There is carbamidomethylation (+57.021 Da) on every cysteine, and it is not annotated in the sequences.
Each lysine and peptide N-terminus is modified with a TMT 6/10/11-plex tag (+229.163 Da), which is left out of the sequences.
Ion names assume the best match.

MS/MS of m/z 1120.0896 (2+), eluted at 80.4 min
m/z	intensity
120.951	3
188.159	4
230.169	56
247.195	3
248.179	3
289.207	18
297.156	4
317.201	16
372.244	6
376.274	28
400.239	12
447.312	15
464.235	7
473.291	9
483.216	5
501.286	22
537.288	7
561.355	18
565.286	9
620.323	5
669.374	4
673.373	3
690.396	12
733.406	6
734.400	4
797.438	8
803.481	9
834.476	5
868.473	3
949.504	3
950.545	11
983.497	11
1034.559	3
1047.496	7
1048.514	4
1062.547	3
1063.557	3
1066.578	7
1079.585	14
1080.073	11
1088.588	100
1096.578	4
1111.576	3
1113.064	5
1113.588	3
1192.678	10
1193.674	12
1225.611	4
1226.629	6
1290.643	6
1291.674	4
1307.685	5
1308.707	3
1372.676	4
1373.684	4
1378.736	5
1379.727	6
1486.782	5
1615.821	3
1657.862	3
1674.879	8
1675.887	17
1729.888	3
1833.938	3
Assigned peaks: 230.169: intact tag, 376.274: y1, 501.286: b3-64, 561.355: y3, 289.207: a1, 1675.887: y13 iso1, 317.201: b1, 447.312: y2, 1079.585: y7, 400.239: b2-64, 690.396: y4, 1193.674: y8 iso1, 983.497: b8-64, 950.545: y6, 1192.678: y8, 803.481: y5, 565.286: b3, 1674.879: y13, 797.438: b6-64, 537.288: a3, 464.235: b2, 1047.496: b8, 1379.727: y10 iso1, 1307.685: y9, 483.216: int(PAQAD), 1378.736: y10, 297.156: int(PAQ), 669.374: b5-64, 1096.578: b9-64, 1111.576: precursor-17^2+, 1657.862: y13-17, 673.373: y4-17, 868.473: b7-64
Leading candidate: SM[+15.9949]TPAQADLEFLENAK, very high
Molecular formula: C92[13C]8H161N21[15N]2O32S | Monoisotopic mass: 2238.1608 Da | Precursor mass error: +1.7 ppm | Neutral mass: 2238.165 Da

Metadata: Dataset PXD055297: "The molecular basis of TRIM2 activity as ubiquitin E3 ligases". Species listed for the study: Homo sapiens and Mus musculus. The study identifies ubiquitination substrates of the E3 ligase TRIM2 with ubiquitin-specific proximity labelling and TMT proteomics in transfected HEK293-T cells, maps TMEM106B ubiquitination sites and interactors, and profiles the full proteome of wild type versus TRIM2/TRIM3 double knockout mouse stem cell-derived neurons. Enzyme used for proteolysis: trypsin. Fragmented using HCD.